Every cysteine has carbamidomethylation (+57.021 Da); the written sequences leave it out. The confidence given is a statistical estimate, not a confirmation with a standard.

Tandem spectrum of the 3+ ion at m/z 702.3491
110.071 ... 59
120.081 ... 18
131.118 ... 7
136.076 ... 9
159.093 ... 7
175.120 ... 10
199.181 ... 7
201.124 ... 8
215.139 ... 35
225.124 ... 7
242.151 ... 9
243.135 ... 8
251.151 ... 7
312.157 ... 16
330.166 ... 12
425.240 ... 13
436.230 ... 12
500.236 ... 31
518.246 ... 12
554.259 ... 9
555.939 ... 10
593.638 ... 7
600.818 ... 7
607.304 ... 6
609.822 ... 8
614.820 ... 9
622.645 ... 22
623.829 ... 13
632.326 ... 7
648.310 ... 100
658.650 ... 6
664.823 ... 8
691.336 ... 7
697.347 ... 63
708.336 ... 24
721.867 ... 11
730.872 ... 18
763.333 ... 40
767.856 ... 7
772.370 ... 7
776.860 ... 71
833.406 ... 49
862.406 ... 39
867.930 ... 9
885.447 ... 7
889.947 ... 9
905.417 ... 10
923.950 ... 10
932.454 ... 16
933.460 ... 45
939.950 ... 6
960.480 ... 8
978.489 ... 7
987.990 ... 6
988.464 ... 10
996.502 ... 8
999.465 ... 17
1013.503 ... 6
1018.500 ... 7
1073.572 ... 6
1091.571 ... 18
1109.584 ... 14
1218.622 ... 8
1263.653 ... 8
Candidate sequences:
1. IQEDDLQHLQLFTEYGR, 0.85
Modifications: none
Monoisotopic mass: 2104.0225 Da
Error: +1.4 ppm
Explained intensity: 18%
Specificity: one end was not made by the enzyme
Residues the ladder does not order: I1-Q2, D4-Q7, H8-L9, F12-G16
Peak labels: 110.071 immonium H | 120.081 immonium F | 136.076 immonium Y | 175.120 y1 | 225.124 b2-NH3 | 242.151 b2 | 632.326 y10(2+) | 772.370 y6 | 867.930 y14(2+) | 885.447 y7 | 923.950 y15-NH3(2+) | 932.454 y15(2+) | 1013.503 y8 | 1109.584 y9-NH3 | 1263.653 y10

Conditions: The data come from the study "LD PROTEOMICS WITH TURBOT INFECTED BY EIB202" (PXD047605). Sample species: Scophthalmus maximus. Recorded for this sample: material: liver lipid droplets; time: 48 hours post-injection; treatment: PBS injection (control). The proteins had been digested by trypsin. Mass spectrometer Q Exactive HF, fragmentation HCD.